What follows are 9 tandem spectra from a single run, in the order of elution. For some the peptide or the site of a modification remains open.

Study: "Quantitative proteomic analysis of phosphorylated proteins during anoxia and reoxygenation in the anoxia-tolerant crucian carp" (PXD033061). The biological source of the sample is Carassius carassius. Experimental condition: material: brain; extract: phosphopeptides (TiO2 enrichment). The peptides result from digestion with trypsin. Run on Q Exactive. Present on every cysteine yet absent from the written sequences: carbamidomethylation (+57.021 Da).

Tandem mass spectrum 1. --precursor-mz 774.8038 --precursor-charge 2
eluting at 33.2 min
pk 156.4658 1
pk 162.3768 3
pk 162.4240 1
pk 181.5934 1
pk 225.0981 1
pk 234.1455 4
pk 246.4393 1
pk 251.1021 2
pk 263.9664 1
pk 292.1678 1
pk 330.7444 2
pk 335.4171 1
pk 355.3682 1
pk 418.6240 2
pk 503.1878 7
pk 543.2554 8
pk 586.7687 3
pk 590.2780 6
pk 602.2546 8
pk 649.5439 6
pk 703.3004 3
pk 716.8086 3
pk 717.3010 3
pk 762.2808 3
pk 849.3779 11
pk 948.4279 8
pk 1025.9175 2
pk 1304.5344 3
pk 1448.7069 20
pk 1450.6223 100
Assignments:
234.1455: y2 +SK
717.3010: y12++
503.1878: b4
602.2546: b5 +V
762.2808: b6 +C
590.2780: y6-H3PO4
849.3779: y8-H3PO4
948.4279: y9-H3PO4
543.2554: y10-H3PO4++
586.7687: y11-H3PO4++
1304.5344: b12-H3PO4
251.1021: a2
Rank 1: DYSHVCVS(ph)ASESK [55%]; else DYSHVCVSAS(ph)ESK [40%]

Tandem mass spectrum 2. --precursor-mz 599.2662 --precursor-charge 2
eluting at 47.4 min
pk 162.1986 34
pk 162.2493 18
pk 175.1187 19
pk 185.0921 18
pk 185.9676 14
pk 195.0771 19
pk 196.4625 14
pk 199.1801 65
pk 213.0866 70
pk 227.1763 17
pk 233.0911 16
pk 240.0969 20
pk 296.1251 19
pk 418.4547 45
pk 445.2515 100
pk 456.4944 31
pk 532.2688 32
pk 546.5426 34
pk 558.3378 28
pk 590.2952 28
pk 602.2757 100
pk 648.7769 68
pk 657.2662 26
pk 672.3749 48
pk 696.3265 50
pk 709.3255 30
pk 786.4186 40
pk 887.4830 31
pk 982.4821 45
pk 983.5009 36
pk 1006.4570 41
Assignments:
175.1187: y1 +R
445.2515: y4 +AQA
558.3378: y5 +I
672.3749: y6 +N
786.4186: y7 +N
887.4830: y8 +T
213.0866: b2-H3PO4
Rank 1: (ac)-S(ph)TTNNIAQAR [75%]; else (ac)-ST(ph)TNNIAQAR [20%]

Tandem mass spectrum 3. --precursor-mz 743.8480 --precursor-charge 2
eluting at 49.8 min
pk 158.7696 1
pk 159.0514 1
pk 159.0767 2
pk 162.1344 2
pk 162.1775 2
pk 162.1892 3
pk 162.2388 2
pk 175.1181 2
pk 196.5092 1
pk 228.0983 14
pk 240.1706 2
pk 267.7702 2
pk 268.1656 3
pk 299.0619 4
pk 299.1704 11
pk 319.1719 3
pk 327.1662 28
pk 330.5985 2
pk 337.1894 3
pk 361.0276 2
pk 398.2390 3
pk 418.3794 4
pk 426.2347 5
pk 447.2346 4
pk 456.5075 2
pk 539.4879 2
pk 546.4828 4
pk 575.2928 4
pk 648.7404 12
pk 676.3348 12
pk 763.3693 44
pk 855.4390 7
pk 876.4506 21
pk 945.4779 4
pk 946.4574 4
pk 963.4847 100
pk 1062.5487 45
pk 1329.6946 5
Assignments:
175.1181: y1 +R
319.1719: y3 +GS
447.2346: y4 +Q
575.2928: y5 +Q
676.3348: y6 +T
763.3693: y7 +S
876.4506: y8 +L
963.4847: y9 +S
1062.5487: y10 +V
159.0767: b2 +SA
945.4779: y9-H2O
946.4574: y9-NH3
228.0983: b3-H3PO4
327.1662: b4-H3PO4
426.2347: b5-H3PO4
Rank 1: SAS(ph)VVSLSTQQGSR [95%]

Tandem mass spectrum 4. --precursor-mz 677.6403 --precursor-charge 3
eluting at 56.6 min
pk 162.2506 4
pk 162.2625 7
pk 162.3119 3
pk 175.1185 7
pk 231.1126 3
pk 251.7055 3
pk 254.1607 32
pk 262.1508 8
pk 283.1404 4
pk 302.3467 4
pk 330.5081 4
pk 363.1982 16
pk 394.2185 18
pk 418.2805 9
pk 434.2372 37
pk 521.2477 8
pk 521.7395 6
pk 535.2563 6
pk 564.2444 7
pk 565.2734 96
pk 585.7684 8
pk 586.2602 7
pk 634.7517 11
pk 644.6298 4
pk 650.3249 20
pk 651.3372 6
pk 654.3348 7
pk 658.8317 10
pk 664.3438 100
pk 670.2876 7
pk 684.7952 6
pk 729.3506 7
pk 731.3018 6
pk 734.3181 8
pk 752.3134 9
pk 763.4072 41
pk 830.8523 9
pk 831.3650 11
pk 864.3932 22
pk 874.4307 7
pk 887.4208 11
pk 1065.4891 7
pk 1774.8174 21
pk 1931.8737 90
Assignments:
175.1185: y1 +R
262.1508: y2 +S
363.1982: y3 +T
434.2372: y4 +A
565.2734: y5 +M
283.1404: y5++
664.3438: y6 +V
763.4072: y7 +V
254.1607: b2 +RP
752.3134: b6
634.7517: b12++
874.4307: y8-H2O
394.2185: b4-H3PO4
654.3348: b6-H3PO4
521.2477: b11-H3PO4++
585.7684: b12-H3PO4++
Rank 1: RPAS(ph)PYGGTDGEVVMATSR [99%]

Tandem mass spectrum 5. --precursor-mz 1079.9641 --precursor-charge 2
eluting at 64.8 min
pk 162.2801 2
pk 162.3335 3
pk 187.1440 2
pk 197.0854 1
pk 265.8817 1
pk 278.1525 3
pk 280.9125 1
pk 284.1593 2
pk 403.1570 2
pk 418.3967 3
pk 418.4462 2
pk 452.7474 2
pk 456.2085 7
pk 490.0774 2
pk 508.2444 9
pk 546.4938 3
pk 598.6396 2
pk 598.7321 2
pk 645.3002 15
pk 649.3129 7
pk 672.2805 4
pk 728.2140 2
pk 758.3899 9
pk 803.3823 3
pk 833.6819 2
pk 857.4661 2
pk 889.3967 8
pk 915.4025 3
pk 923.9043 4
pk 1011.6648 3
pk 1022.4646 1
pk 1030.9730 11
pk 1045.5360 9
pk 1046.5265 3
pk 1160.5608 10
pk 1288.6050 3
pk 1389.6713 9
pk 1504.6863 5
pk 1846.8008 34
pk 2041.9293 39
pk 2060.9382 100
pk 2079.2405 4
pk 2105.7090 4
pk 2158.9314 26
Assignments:
278.1525: y2 +MK
508.2444: y4 +TE
645.3002: y5 +H
758.3899: y6 +I
857.4661: y7 +V
1045.5360: y9 +TS
1160.5608: y10 +D
1288.6050: y11 +Q
1389.6713: y12 +T
1504.6863: y13 +D
803.3823: y14++ +T
889.3967: y16++ +GD
1846.8008: y17-H3PO4
923.9043: y17-H3PO4++
284.1593: b3-H3PO4
456.2085: b5-H3PO4
672.2805: b7-H3PO4
187.1440: a2
1030.9730: precursor-H3PO4++
2158.9314: precursor
Rank 1: TLS(ph)GDTDTQDTSVIHTEMK [95%]

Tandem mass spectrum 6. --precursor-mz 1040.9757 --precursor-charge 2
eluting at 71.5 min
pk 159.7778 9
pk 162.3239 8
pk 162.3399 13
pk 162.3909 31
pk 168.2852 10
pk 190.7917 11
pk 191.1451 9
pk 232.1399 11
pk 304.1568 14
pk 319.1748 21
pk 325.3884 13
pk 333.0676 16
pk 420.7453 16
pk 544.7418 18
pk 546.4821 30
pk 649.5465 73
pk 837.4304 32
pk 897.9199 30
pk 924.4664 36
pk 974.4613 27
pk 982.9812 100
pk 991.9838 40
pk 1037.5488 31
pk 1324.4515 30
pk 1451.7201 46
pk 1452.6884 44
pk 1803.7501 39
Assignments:
232.1399: y2 +GR
319.1748: y3 +S
837.4304: y8
924.4664: y9 +S
1037.5488: y10 +L
991.9838: precursor-H3PO4++
Rank 1: AVSQQTS(ph)FDLSGPHNLSGR [50%]; else AVSQQT(ph)SFDLSGPHNLSGR [25%]; else AVS(ph)QQTSFDLSGPHNLSGR [15%]

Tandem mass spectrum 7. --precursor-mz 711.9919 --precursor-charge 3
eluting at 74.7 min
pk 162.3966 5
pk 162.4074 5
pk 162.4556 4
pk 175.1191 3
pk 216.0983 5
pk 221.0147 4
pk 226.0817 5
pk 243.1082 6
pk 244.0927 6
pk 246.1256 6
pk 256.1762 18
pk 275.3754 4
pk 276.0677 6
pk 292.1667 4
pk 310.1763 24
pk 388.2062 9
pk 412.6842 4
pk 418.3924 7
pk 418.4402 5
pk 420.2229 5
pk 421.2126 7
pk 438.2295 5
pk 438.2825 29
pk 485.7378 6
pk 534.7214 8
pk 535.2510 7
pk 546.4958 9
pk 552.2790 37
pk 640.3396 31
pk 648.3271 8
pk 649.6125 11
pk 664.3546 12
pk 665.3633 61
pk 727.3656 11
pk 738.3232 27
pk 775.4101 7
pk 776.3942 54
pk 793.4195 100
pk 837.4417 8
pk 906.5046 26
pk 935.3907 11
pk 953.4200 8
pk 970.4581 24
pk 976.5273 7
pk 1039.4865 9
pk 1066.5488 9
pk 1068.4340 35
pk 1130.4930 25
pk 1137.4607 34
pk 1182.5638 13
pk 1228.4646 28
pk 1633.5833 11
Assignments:
310.1763: y2 +YK
438.2295: y3 +Q
552.2790: y4 +N
665.3633: y5 +L
793.4195: y6 +Q
906.5046: y7 +I
1066.5488: y8 +C
256.1762: b2 +RV
738.3232: b6
953.4200: b8 +SQ
1068.4340: b9 +D
534.7214: b9++
1228.4646: b10 +C
292.1667: y2-H2O
420.2229: y3-H2O
421.2126: y3-NH3
535.2510: y4-NH3
648.3271: y5-NH3
776.3942: y6-NH3
438.2825: b4-H3PO4
640.3396: b6-H3PO4
727.3656: b7-H3PO4
935.3907: b8-H2O
970.4581: b9-H3PO4
485.7378: b9-H3PO4++
1130.4930: b10-H3PO4
216.0983: int SQ
243.1082: int NQ
244.0927: int QD
Rank 1: RVS(ph)ISDSQDCIQLNQYK [90%]; else RVSIS(ph)DSQDCIQLNQYK [10%]

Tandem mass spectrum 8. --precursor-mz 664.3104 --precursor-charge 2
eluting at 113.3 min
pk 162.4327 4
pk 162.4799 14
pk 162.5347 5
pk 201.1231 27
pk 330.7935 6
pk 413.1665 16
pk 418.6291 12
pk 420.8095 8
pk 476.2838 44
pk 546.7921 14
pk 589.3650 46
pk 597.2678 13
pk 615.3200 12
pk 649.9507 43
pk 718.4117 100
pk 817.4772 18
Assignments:
476.2838: y4
589.3650: y5 +I
718.4117: y6 +E
817.4772: y7 +V
413.1665: b4-H3PO4
201.1231: a2
615.3200: precursor-H3PO4++
Rank 1: DLS(ph)DVEISTLR [45%]; else DLS(ph)DVELSTLR [45%]

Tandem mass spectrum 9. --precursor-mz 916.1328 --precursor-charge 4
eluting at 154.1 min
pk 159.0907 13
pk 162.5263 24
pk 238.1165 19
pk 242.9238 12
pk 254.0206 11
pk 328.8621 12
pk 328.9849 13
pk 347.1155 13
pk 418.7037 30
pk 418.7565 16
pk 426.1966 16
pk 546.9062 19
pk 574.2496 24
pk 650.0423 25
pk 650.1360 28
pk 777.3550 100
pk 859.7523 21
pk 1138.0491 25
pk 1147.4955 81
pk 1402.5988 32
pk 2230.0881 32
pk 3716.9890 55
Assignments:
777.3550: y7
1147.4955: y11
574.2496: y11++
1402.5988: y14 +PSA
159.0907: imm W
Rank 1: ADNDPWGTAASS(ph)PPTANDPWGAPSAPTGDPFGDEGR [40%]; else ADNDPWGTAAS(ph)SPPTANDPWGAPSAPTGDPFGDEGR [10%]